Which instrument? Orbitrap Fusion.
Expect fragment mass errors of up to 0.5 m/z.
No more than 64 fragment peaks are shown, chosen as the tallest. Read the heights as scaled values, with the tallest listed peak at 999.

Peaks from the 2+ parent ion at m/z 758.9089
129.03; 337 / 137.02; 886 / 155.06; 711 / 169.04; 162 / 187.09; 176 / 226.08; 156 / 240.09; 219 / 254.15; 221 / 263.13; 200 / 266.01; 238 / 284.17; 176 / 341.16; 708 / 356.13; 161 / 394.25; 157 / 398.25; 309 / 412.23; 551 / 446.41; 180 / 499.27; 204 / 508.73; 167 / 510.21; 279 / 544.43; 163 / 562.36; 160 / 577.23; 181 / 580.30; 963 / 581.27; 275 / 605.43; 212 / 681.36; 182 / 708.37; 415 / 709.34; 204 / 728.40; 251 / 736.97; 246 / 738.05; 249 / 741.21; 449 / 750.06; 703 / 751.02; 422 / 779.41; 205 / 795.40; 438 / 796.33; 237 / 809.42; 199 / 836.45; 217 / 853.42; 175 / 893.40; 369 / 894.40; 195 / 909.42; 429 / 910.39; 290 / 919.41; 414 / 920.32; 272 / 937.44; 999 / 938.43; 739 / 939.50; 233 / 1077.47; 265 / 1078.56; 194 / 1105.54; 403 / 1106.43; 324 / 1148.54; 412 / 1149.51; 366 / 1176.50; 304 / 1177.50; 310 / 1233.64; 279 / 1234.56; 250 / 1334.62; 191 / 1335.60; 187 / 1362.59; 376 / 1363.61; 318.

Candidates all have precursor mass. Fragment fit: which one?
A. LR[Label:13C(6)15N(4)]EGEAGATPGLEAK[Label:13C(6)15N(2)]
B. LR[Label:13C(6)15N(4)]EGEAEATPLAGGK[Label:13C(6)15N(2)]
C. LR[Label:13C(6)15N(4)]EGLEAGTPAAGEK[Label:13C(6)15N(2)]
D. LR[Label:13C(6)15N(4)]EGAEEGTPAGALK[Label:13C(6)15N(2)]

(C)
How many b and y ions match? 4 for A, 6 for B, 16 for C and 5 for D.

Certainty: 0.99
Ion assignments: y1-H2O 137.02, y1 155.06, b2-NH3 263.13, y2 284.17, y3 341.16, y4-H2O 394.25, y4 412.23, b5-NH3 or y6-H2O 562.36, y6 580.30, y6 13C 581.27, y7 681.36, b6 708.37, b6 13C 709.34, prec-H2O 2+ 750.06, b7 779.41, y9 809.42, b8 836.45, b9-H2O 919.41, b9-H2O 13C 920.32, b9 937.44, y10 938.43, y10 13C 939.50, b11 1105.54, b11 13C 1106.43, b12 1176.50, b13 1233.64, b13 13C 1234.56, a14 1334.62, b14 1362.59, b14 13C 1363.61